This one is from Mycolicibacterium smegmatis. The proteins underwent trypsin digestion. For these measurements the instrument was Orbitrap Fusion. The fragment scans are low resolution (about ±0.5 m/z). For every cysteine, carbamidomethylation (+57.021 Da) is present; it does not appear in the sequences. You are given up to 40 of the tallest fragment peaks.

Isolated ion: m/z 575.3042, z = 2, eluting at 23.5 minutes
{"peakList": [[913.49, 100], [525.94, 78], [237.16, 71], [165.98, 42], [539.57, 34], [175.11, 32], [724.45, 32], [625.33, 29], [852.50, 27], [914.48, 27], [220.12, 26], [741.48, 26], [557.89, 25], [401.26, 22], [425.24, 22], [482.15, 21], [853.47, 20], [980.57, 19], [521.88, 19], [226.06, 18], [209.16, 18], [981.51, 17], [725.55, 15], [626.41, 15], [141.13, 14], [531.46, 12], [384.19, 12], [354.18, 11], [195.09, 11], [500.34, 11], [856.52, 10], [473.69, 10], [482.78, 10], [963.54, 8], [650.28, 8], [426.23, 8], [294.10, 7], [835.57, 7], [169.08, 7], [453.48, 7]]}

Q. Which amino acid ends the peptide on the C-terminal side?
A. R, arginine.

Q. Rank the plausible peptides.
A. {"VHGDQIVPER": 0.99}

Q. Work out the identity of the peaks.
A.
y1 175.11
y3 401.26
y4 500.34
y6 741.48
y7 856.52
y8 913.49
y9++ 525.94
b2 237.16
b3 294.10
b6 650.28
y3-NH3 384.19
y6-NH3 724.45
b2-NH3 220.12
a2 209.16
y6-NH3 M+1 725.55
y8 M+1 914.48

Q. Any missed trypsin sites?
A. No missed cleavages.

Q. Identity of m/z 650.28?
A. m/z 650.28 represents b6, namely the first 6 residues (VHGDQI), charge 1+.

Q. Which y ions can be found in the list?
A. y1, y3, y4, y6, y7, y8 and y9.

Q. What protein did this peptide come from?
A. TIGR03089 family protein (MSMEG_1823, A0QTF6), residues 143 to 152 (not unique: other genes encoding it, 1).